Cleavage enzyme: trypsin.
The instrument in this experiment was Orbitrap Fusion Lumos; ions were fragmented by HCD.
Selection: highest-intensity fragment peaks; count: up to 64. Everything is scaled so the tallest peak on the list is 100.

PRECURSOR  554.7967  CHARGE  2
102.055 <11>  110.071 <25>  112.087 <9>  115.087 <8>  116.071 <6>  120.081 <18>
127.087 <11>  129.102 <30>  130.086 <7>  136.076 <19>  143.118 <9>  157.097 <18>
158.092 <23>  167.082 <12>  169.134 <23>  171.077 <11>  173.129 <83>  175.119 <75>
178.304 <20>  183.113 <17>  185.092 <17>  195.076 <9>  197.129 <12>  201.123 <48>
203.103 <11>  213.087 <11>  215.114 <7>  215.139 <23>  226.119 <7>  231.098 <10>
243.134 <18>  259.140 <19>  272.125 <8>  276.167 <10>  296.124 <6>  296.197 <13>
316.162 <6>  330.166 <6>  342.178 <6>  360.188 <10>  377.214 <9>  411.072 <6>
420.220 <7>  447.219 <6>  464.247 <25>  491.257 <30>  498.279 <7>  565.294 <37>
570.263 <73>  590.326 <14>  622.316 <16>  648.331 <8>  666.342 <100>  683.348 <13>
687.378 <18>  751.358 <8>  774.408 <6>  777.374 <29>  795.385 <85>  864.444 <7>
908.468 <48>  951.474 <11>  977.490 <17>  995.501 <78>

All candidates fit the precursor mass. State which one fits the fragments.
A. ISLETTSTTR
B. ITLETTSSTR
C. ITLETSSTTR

Pick A, ISLETTSTTR. How many b and y ions does each candidate match? 10 for A, 4 for B and 6 for C.

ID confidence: 99%
Peaks accounted for: imm(E) (102.055), imm(R-NH3) (112.087), y_1-NH3 (158.092), a_2 (173.129), y_1 (175.119), b_2-H2O (183.113), internal TT-H2O (185.092), b_2 (201.123), internal TT (203.103), internal ET-H2O (213.087), internal LE-CO (215.139), internal ET (231.098), internal LE (243.134), y_2-NH3 (259.140), y_2 (276.167), b_3-H2O (296.197), internal SLE (330.166), y_3-NH3 (360.188), y_3 (377.214), y_4-NH3 (447.219), y_4 (464.247), y_5 (565.294), y_6-H2O (648.331), y_6 (666.342), y_7-H2O (777.374), y_7 (795.385), y_8 (908.468), y_9-H2O (977.490), y_9 (995.501)